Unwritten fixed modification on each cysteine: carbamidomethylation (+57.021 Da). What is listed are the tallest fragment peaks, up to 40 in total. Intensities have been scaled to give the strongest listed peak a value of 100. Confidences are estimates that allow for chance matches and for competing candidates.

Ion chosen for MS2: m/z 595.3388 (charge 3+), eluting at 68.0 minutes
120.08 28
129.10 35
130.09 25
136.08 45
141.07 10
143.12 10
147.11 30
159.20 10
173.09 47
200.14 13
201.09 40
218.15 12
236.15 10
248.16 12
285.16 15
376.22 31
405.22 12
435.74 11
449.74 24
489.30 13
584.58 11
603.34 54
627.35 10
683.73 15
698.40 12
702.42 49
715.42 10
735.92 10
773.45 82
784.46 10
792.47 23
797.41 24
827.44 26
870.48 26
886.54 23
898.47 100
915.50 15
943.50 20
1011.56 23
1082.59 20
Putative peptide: AELARASQALAVNISAAK, 0.99
Formula: C76H134N24O25 | Calculated monoisotopic mass: 1782.9952 Da | Mass error: -0.4 ppm | Matched intensity: 74% | Backbone bonds with an ion: 11 of 17 | Protein: T-complex protein 1 subunit zeta (LOC113496326, A0A7E5VT10) | Species: Trichoplusia ni | Neutral mass: 1782.995 Da | Order not fixed by the main ion series: A1-E2, A4-Q8, S15-A16
Ion assignments: 129.10 [y1-H2O] | 130.09 [y1-NH3] | 147.11 [y1] | 173.09 [a2] | 200.14 [y2-H2O] | 201.09 [b2] | 218.15 [y2] | 236.15 [y5-H2O++] | 285.16 [AVN internal] | 376.22 [y4] | 405.22 [b8-H2O++] | 449.74 [b9++] | 489.30 [y5] | 603.34 [y6] | 702.42 [y7] | 735.92 [y15++] | 773.45 [y8] | 792.47 [y16++] | 827.44 [b8] | 870.48 [a9] | 886.54 [y9] | 898.47 [b9] | 1011.56 [b10] | 1082.59 [b11]

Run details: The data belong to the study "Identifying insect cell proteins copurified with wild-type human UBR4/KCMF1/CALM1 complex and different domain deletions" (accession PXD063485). organism=Trichoplusia ni. The peptides come from proteins digested with trypsin. Note that the data were acquired on Orbitrap Exploris 480 with HCD fragmentation.